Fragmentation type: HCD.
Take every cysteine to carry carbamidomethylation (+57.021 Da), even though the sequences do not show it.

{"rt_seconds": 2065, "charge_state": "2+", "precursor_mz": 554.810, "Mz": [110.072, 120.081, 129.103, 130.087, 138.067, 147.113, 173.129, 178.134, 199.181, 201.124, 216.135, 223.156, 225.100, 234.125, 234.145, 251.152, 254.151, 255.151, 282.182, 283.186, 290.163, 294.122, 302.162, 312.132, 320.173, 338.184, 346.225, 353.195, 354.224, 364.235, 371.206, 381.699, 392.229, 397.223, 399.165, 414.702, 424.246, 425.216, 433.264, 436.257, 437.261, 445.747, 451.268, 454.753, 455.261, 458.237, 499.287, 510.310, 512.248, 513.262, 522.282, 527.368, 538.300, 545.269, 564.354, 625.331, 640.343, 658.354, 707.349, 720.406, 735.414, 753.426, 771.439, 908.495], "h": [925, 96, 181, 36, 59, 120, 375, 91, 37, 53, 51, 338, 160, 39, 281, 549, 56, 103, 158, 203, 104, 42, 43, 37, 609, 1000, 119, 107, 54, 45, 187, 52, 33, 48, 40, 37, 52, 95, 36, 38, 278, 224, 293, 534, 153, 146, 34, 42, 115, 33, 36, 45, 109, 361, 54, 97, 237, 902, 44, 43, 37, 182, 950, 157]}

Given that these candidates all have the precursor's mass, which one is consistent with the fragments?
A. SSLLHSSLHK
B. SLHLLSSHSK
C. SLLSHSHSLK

B - SLHLLSSHSK. Per candidate, the matched b and y ions number 3 for A, 13 for B and 8 for C.

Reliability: confident, 99%
Interpreted peaks: 147.11 = y1, 234.15 = y2, 371.21 = y3, 458.24 = y4, 545.27 = y5, 658.35 = y6, 771.44 = y7, 908.50 = y8, 454.75 = y8 2+, 201.12 = b2, 338.18 = b3, 451.27 = b4, 564.35 = b5, 129.10 = y1-H2O, 130.09 = y1-NH3, 216.14 = y2-H2O, 353.20 = y3-H2O, 640.34 = y6-H2O, 753.43 = y7-H2O, 445.75 = y8-H2O 2+, 320.17 = b3-H2O, 720.41 = b7-H2O, 173.13 = a2, 223.16 = int. LH-CO, 225.10 = int. SH, 251.15 = int. LH, 294.12 = int. SSH-H2O, 312.13 = int. SSH, 364.24 = int. LHL, 399.17 = int. SSHS, 425.22 = int. LSSH, 110.07 = imm(H)